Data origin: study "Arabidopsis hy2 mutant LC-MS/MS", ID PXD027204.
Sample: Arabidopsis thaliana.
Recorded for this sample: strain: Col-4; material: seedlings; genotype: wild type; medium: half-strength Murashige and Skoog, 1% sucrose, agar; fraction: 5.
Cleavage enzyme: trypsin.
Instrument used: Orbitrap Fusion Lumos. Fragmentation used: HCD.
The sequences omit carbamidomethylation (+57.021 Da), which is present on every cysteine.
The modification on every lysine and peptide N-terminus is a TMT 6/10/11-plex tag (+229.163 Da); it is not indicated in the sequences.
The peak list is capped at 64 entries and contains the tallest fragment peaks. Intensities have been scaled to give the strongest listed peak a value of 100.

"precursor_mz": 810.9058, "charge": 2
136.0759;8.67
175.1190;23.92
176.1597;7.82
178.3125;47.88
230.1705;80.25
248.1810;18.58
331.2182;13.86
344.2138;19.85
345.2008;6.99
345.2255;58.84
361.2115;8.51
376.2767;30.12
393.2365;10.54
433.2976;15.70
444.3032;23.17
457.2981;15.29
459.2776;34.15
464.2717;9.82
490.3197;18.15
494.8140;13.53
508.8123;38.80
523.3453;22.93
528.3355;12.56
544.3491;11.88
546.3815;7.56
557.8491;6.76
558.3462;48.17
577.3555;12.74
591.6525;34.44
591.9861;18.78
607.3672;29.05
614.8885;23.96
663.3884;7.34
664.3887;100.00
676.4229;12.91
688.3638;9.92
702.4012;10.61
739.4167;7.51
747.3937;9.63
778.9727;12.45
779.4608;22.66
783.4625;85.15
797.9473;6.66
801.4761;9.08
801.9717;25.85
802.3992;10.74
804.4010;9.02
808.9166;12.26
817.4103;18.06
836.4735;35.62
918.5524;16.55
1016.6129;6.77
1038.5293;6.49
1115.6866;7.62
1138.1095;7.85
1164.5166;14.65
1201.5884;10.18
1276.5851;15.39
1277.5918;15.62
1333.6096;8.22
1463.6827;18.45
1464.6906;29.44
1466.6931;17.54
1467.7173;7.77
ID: NLACEWASDGIR - very strong, 99%
PTMs: only the fixed ones
Calculated mass: 1619.7929 Da
Share of listed intensity explained: 24%
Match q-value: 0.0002
Observed mass: 1619.797 Da
Stretches of unproven order: W6-D9
Identified fragments:
136.0759;8.67 (unknown)
175.1190;23.92 (y1)
176.1597;7.82 (unknown)
178.3125;47.88 (unknown)
230.1705;80.25 (intact tag)
248.1810;18.58 (unknown)
331.2182;13.86 (unknown)
344.2138;19.85 (b1)
345.2008;6.99 (unknown)
345.2255;58.84 (y3)
361.2115;8.51 (unknown)
376.2767;30.12 (unknown)
393.2365;10.54 (unknown)
433.2976;15.70 (unknown)
444.3032;23.17 (unknown)
457.2981;15.29 (b2)
459.2776;34.15 (unknown)
464.2717;9.82 (unknown)
490.3197;18.15 (unknown)
494.8140;13.53 (unknown)
508.8123;38.80 (unknown)
523.3453;22.93 (unknown)
528.3355;12.56 (b3)
544.3491;11.88 (unknown)
546.3815;7.56 (unknown)
557.8491;6.76 (unknown)
558.3462;48.17 (unknown)
577.3555;12.74 (unknown)
591.6525;34.44 (unknown)
591.9861;18.78 (unknown)
607.3672;29.05 (unknown)
614.8885;23.96 (unknown)
663.3884;7.34 (unknown)
664.3887;100.00 (unknown)
676.4229;12.91 (unknown)
688.3638;9.92 (b4)
702.4012;10.61 (unknown)
739.4167;7.51 (unknown)
747.3937;9.63 (unknown)
778.9727;12.45 (unknown)
779.4608;22.66 (unknown)
783.4625;85.15 (unknown)
797.9473;6.66 (unknown)
801.4761;9.08 (unknown)
801.9717;25.85 (unknown)
802.3992;10.74 (parent-NH3++)
804.4010;9.02 (y7)
808.9166;12.26 (unknown)
817.4103;18.06 (b5)
836.4735;35.62 (unknown)
918.5524;16.55 (unknown)
1016.6129;6.77 (unknown)
1038.5293;6.49 (unknown)
1115.6866;7.62 (unknown)
1138.1095;7.85 (unknown)
1164.5166;14.65 (y10)
1201.5884;10.18 (unknown)
1276.5851;15.39 (b9)
1277.5918;15.62 (y11)
1333.6096;8.22 (b10)
1463.6827;18.45 (unknown)
1464.6906;29.44 (unknown)
1466.6931;17.54 (unknown)
1467.7173;7.77 (unknown)
Likely co-fragmented peptide: SKNEVVIYSDPTDFK, 3+, precursor 810.46. Ions: y1 376.28; y2 523.35; y4 739.42; y5 836.47; b5 1016.61; y7 1038.53; b6 1115.69; y8 1201.59